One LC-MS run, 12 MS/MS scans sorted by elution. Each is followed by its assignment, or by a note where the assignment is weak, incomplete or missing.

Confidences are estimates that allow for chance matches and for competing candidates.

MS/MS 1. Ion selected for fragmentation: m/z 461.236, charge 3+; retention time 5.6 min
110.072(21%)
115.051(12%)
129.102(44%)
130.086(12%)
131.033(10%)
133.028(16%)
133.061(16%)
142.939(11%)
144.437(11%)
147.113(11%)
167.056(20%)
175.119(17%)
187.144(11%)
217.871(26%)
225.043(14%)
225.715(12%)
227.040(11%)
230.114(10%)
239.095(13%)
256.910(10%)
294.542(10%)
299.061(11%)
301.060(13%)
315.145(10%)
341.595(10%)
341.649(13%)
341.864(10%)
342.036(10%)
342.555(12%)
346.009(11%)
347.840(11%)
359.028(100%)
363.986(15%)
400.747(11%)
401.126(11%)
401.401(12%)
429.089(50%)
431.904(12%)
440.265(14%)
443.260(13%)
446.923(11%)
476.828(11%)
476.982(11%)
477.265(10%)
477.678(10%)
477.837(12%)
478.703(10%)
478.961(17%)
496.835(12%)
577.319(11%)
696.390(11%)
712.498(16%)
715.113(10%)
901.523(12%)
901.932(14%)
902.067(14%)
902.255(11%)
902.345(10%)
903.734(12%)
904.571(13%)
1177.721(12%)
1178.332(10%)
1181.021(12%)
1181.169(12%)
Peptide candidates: none found

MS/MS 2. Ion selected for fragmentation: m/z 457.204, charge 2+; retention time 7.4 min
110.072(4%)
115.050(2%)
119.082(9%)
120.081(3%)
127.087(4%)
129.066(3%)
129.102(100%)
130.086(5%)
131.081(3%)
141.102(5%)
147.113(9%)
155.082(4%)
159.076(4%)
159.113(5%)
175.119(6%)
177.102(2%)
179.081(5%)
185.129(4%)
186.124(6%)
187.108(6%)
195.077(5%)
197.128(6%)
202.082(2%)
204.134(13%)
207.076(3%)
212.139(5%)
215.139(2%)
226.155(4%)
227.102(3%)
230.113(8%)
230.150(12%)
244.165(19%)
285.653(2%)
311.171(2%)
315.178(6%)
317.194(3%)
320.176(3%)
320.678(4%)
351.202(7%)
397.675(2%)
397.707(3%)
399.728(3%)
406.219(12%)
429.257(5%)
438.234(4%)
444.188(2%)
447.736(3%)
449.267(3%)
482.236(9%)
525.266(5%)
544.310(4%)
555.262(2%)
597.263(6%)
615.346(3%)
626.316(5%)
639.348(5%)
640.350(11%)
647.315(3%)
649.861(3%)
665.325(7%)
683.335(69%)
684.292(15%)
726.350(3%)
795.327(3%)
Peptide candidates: no confident match

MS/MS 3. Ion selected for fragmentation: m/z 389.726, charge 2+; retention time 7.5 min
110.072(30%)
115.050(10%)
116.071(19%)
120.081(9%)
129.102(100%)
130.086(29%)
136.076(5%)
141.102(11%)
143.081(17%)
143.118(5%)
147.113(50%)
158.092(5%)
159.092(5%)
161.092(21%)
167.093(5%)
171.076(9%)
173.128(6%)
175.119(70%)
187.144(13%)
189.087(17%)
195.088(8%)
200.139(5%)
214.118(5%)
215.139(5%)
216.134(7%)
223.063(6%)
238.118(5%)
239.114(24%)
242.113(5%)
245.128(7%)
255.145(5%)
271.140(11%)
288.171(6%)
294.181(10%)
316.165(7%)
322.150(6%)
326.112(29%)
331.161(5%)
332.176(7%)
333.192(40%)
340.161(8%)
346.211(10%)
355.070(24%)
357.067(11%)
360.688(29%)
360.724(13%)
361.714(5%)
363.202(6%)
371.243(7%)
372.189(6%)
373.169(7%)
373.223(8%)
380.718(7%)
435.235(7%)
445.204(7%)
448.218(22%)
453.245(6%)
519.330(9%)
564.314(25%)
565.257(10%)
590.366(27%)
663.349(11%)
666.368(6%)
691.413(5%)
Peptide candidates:
1. STAKPFK	high
Fragment assignments:
129.102  y1-H2O
147.113  y1
130.086  y1-NH3
590.366  y5
161.092  a2
189.087  b2
346.211  y6 2+
294.181  y2
120.081  immonium F
171.076  b2-H2O
519.330  y4
373.223  y3-H2O
380.718  p-H2O 2+
242.113  b3-H2O
691.413  y6

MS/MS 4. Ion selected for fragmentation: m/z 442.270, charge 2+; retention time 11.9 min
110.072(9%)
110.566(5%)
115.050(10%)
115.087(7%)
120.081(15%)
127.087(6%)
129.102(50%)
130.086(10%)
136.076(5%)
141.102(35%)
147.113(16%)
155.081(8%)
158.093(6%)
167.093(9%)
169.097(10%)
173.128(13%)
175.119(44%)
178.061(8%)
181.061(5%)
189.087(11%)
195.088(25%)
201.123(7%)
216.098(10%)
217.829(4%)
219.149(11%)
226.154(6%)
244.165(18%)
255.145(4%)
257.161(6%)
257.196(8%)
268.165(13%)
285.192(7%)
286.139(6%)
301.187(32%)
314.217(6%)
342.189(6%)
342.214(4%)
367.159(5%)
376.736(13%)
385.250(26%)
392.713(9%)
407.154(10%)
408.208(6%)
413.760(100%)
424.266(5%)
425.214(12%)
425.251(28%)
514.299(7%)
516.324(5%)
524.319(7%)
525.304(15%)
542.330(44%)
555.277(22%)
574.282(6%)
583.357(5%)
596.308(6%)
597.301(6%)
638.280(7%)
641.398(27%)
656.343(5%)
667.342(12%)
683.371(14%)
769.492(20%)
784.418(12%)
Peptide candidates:
1. K[+114.0429]VQLGPK	moderate
Fragment assignments:
129.102  y1-H2O
542.330  y5
301.187  y3
641.398  y6
244.165  y2
147.113  y1
525.304  y5-NH3
130.086  y1-NH3
226.154  y2-H2O
314.217  a2
583.357  b4
342.214  b2

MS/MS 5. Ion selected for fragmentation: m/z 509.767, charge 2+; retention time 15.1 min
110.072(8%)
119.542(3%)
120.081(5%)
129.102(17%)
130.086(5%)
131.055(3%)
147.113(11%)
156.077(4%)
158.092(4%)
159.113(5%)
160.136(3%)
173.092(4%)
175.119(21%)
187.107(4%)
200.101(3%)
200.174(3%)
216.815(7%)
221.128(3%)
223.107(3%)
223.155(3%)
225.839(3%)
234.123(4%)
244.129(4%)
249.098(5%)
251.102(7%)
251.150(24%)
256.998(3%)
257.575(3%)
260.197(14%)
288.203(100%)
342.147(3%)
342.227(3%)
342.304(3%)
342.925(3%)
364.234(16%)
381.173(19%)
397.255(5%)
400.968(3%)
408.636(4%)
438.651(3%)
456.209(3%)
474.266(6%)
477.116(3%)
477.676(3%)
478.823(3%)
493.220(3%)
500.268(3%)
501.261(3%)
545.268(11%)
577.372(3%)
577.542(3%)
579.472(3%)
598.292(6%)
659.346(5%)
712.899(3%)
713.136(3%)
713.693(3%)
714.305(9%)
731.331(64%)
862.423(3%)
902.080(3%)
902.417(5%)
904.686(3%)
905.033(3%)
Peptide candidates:
1. RSVSDADIR	low
Fragment assignments:
288.203  y2
731.331  b7
175.119  y1
545.268  b5
714.305  b7-NH3
598.292  b6-H2O
474.266  y4
159.113  internal SV-CO
187.107  internal SV
158.092  y1-NH3
862.423  y8

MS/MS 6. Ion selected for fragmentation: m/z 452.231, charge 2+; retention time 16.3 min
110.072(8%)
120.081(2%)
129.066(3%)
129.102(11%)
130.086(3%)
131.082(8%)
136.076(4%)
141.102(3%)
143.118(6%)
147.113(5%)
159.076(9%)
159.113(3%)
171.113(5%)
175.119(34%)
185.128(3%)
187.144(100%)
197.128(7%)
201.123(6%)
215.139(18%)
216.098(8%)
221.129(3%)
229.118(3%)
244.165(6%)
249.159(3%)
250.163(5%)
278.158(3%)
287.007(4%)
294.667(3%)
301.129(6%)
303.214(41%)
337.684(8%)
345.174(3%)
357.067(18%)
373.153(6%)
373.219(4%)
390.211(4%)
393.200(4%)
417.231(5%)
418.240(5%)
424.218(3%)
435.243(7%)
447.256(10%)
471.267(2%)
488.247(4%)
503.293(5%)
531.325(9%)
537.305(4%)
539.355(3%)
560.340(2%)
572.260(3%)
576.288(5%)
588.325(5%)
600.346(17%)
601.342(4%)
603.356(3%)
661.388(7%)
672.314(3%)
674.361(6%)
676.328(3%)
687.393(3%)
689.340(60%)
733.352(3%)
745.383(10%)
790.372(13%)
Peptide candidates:
1. SAGSIDTPR	moderate
Fragment assignments:
175.119  y1
745.383  y7
159.076  b2
131.082  a2
216.098  b3
488.247  y4
373.219  y3

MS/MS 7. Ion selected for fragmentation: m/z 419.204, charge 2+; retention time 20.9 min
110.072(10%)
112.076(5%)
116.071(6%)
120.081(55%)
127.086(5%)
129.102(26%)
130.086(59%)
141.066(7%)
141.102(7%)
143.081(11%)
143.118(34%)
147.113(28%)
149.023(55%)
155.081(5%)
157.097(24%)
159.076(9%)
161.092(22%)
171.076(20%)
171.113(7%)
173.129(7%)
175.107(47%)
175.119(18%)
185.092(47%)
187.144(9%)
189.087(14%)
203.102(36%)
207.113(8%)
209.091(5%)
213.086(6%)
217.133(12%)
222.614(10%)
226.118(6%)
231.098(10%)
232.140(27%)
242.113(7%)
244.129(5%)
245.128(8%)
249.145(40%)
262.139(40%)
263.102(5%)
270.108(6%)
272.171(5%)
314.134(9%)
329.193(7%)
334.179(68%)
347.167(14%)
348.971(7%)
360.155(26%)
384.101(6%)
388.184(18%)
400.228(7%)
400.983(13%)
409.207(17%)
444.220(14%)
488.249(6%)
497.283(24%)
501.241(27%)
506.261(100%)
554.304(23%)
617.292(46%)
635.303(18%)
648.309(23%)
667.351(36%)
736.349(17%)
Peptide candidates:
1. TTEPFDK	very high
Fragment assignments:
506.261  y4
130.086  y1-NH3
120.081  immonium F
175.107  a2
185.092  b2-H2O
617.292  y5-H2O
262.139  y2
203.102  b2
147.113  y1
360.155  internal PFD
129.102  y1-H2O
635.303  y5
409.207  y3
736.349  y6
217.133  internal PF-CO
231.098  internal TE
314.134  b3-H2O
245.128  internal PF
213.086  internal TE-H2O
488.249  y4-H2O
244.129  y2-H2O
263.102  internal FD

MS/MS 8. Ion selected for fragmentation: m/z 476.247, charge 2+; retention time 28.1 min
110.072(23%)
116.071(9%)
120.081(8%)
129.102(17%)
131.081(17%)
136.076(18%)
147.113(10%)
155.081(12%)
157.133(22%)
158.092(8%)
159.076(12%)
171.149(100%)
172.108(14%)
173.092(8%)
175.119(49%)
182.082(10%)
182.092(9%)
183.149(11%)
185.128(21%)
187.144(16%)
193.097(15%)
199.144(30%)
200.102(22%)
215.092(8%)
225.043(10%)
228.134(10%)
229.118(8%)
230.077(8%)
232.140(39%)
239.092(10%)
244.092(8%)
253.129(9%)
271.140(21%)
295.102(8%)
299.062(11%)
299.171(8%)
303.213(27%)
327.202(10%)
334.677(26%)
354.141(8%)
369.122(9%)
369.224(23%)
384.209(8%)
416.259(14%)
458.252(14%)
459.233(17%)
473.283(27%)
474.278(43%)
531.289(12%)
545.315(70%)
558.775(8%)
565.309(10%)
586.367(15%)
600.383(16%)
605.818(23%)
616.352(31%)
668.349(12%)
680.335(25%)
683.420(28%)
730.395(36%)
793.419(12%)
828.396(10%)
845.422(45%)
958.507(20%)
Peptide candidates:
1. SAIDFDKR	moderate
Fragment assignments:
175.119  y1
303.213  y2
680.335  y5
131.081  a2
793.419  y6
159.076  b2
565.309  y4
158.092  y1-NH3
120.081  immonium F

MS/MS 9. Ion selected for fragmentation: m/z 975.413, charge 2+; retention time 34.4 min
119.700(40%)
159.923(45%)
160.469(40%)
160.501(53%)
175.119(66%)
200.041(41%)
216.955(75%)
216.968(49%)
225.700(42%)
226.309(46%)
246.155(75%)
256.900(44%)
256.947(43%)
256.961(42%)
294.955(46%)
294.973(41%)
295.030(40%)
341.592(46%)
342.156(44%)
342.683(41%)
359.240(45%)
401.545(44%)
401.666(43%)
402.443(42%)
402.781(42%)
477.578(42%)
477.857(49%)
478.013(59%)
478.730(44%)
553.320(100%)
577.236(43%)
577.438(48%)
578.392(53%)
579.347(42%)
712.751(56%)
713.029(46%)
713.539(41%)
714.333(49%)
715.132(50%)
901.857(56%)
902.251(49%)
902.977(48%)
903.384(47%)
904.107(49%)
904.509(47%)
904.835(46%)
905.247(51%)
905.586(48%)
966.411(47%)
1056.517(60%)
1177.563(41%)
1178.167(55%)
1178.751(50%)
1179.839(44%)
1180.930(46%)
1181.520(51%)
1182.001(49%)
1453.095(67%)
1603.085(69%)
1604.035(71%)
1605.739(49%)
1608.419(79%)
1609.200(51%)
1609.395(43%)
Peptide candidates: none found

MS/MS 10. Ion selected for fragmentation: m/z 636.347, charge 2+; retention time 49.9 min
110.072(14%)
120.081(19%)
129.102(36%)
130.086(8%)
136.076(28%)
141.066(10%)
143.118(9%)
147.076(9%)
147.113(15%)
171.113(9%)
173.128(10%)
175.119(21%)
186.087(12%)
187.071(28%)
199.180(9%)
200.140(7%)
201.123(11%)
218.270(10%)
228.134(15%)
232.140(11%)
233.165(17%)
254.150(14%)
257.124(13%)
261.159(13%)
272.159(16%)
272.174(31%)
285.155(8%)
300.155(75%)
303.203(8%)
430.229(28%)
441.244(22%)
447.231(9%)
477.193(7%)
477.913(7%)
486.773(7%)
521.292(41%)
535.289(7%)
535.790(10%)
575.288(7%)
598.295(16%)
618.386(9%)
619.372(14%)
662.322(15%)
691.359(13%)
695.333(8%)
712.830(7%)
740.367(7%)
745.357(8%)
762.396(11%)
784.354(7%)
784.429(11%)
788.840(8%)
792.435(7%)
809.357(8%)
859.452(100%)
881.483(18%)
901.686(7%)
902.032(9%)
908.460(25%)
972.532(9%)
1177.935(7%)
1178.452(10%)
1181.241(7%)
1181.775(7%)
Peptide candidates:
1. GEILPAGGSETIK	high
Fragment assignments:
859.452  y9
300.155  b3
129.102  y1-H2O
187.071  b2
430.229  y9 2+
272.159  a3
147.113  y1
691.359  y7
186.087  internal AGG
762.396  y8
972.532  y10
130.086  y1-NH3
486.773  y10 2+

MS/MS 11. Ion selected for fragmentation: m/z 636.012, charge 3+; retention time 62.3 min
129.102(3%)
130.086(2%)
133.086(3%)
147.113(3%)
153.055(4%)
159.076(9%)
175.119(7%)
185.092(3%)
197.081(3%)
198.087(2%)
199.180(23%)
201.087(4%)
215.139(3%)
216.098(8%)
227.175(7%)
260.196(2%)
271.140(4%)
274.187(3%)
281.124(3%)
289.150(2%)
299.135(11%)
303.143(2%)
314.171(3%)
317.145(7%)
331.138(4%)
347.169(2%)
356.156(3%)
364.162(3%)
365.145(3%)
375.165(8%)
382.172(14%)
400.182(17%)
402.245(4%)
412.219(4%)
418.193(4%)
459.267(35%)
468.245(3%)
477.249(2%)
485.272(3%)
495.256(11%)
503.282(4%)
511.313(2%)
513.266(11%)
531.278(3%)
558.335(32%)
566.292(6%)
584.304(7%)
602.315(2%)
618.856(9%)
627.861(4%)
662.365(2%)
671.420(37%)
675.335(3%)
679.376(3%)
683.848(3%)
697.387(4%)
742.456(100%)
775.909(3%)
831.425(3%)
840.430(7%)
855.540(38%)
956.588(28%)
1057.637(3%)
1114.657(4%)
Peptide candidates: not identified
A peptide near this m/z would explain some peaks: TGGTTIALVGQVR, charge 2, m/z 636.87; its peaks: b2 159.076, y1 175.119, b3 216.098, y2 274.187, b4 317.145, y3 402.245, b5 418.193, y4 459.267, b6 531.278, y5 558.335, b7 602.315, y6 671.420, y7 742.456, y8 855.540, y9 956.588, y10 1057.637, y11 1114.657

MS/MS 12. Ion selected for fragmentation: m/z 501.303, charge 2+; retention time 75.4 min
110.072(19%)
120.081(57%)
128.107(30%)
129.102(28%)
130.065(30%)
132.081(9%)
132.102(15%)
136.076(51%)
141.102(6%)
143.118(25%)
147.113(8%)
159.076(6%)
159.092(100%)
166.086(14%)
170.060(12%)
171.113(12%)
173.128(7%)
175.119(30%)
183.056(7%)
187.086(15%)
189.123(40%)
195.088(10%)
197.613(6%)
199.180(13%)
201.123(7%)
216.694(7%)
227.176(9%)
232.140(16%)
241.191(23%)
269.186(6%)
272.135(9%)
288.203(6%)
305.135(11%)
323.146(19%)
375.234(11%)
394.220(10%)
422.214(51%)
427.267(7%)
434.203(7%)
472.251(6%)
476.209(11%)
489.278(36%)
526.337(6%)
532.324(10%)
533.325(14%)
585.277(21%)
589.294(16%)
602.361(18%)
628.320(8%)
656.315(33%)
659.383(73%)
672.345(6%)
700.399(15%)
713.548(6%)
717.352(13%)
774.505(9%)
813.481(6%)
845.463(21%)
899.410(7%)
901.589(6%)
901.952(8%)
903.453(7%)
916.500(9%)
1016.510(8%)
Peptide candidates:
1. K[+114.0429]ALVSSLGL	moderate
Fragment assignments:
189.123  y2
132.102  y1
700.399  b6
171.113  y2-H2O
427.267  b3
526.337  b4
813.481  b7
Probable co-eluting peptide: HGQVYAWGLNSLR, charge 3, m/z 500.93; its peaks: y1 175.119, b2 195.088, y2 288.203, b3 323.146, y3 375.234, b4 422.214, y4 489.278, b5 585.277, y5 602.361, b6 656.315, y6 659.383, y7 845.463, b8 899.410, y8 916.500

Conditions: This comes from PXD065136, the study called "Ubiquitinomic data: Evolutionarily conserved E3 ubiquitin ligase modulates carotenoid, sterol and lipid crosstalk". Sample organism: Phaffia rhodozyma. Conditions of this sample: strain: CBS 6938; material: cells; time: 12 h culture; extract: K-ε-GG ubiquitin remnant peptide enrichment. Digestion protease: trypsin. Acquired on Q Exactive HF-X with HCD.